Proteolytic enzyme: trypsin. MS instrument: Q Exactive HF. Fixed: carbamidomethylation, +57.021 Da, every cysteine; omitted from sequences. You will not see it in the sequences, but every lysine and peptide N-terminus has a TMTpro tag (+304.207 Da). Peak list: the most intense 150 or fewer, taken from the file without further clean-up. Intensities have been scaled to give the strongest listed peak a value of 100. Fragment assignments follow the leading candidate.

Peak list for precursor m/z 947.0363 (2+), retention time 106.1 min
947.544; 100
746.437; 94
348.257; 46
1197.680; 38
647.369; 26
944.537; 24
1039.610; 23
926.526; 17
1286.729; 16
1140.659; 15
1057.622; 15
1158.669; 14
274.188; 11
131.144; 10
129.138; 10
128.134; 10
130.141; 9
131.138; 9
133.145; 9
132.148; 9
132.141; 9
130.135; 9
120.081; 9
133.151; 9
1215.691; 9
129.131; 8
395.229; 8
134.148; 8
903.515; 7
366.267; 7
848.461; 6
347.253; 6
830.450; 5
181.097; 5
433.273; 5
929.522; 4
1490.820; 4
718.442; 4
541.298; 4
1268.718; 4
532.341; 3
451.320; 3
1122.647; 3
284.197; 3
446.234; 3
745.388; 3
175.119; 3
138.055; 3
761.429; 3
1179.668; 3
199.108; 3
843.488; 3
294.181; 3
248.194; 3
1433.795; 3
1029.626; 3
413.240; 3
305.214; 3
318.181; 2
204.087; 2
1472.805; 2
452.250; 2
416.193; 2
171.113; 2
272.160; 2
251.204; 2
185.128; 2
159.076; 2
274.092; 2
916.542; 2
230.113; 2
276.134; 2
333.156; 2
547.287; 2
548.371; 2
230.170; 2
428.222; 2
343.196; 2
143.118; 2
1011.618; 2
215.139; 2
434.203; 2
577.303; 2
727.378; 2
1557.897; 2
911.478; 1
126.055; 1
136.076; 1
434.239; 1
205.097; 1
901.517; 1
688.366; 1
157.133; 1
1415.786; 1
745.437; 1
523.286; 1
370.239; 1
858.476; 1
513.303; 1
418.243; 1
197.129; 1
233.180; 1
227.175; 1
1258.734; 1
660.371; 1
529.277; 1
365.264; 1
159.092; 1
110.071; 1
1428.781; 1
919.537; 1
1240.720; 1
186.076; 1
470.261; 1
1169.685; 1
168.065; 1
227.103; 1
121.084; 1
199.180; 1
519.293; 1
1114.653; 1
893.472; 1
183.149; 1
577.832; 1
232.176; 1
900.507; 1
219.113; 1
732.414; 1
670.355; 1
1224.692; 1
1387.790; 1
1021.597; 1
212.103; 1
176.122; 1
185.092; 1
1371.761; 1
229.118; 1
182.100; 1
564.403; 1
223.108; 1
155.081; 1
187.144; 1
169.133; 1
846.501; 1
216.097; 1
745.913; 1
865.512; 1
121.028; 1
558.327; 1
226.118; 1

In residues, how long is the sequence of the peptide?
Residues: 16.

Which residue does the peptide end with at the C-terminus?
Serine (S).

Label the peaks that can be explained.
746.437 → b4
1197.680 → b9-H2O
647.369 → b3
944.537 → b6
1039.610 → b7-H2O
926.526 → b6-H2O
1286.729 → b10
1140.659 → b8-H2O
1057.622 → b7
1158.669 → b8
131.144 → tag reporter
129.138 → tag reporter
128.134 → tag reporter
130.141 → tag reporter
131.138 → tag reporter
133.145 → tag reporter
132.148 → tag reporter
132.141 → tag reporter
130.135 → tag reporter
120.081 → imm F
133.151 → tag reporter
1215.691 → b9
129.131 → tag reporter
134.148 → tag reporter
181.097 → internal PT-H2O
433.273 → b1
1490.820 → b12
718.442 → a4
541.298 → internal PTLTGA
1268.718 → b10-H2O
532.341 → b2
284.197 → internal GIL
199.108 → internal PT
843.488 → b5
1433.795 → b11
1029.626 → a7
413.240 → internal PTLT
305.214 → tag ion
318.181 → internal FGI
1472.805 → b12-H2O
171.113 → internal GI
272.160 → y3-H2O
185.128 → internal LA
159.076 → y2-H2O
916.542 → a6
230.113 → internal TGA
276.134 → internal GAF
333.156 → internal GAFG
343.196 → internal LTGA
143.118 → internal GI-CO
215.139 → internal TL
205.097 → internal FG
157.133 → internal LA-CO
1415.786 → b11-H2O
197.129 → internal VP
227.175 → internal IL
1258.734 → a10
660.371 → y7-H2O
470.261 → internal PTLTG
121.084 → imm F+i
199.180 → internal IL-CO
219.113 → internal AF
212.103 → internal TGA-H2O
182.100 → internal PT-H2O+i
187.144 → internal TL-CO
169.133 → internal VP-CO

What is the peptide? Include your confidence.
QVDVPTLTGAFGILAS
Chance of being right: 99%

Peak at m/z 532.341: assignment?
That peak, m/z 532.341, is b2: the first 2 residues (QV), charge 1+.

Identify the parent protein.
ATP synthase F(1) complex subunit delta, mitochondrial (Atp5f1d, P35434), residues 57 to 72 (shared; other genes: 1).